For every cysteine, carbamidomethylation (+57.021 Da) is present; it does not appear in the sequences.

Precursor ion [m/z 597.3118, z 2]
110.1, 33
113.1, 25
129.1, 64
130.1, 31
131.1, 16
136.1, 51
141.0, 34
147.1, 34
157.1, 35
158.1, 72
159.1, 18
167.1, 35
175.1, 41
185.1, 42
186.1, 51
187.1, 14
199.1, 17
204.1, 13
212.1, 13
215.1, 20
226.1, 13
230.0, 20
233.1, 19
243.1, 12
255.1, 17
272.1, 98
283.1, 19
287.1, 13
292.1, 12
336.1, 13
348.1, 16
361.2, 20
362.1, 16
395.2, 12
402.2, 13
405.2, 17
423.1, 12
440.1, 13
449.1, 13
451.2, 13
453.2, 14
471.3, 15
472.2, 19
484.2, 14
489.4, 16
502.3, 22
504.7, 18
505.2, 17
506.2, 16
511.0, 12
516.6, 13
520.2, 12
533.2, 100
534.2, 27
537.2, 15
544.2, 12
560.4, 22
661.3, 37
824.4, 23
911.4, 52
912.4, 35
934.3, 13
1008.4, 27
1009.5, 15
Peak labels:
147.1	y1 +K
361.2	y3 +TL
489.4	y4 +Q
560.4	y5 +A
661.3	y6 +T
824.4	y7 +Y
911.4	y8 +S
1008.4	y9 +P
504.7	y9++
186.1	b2 +NA
283.1	b3 +P
533.2	b5 +SY
934.3	b9
129.1	y1-H2O
243.1	y2-NH3
471.3	y4-H2O
472.2	y4-NH3
158.1	a2
255.1	a3
136.1	imm(Y)
534.2	b5 iso1
912.4	y8 iso1
1009.5	y9 iso1
Potential peptides: {"NAPSYTAQTLK": "99%"}
Formula: C52H84N14O18
Calculated mass: 1192.6088 Da
Precursor error: +0.2 ppm
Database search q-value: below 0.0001
Source protein: Nicotinate-nucleotide adenylyltransferase (nadD, Q8XBP0)
Location: 80-90
Organism: Escherichia coli
Measured neutral mass: 1192.609 Da
Residues the ladder does not order: N1-A2

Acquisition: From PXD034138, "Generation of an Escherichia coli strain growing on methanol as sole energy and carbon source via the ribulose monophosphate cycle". The sample is from Escherichia coli. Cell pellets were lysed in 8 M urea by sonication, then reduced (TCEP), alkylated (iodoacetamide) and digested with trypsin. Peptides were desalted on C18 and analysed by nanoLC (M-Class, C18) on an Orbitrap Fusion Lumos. Conditions of this sample: material: cells. Enzymatic digestion was performed using trypsin. These spectra were measured on Orbitrap Fusion Lumos. Fragment m/z values are accurate only to about 0.5.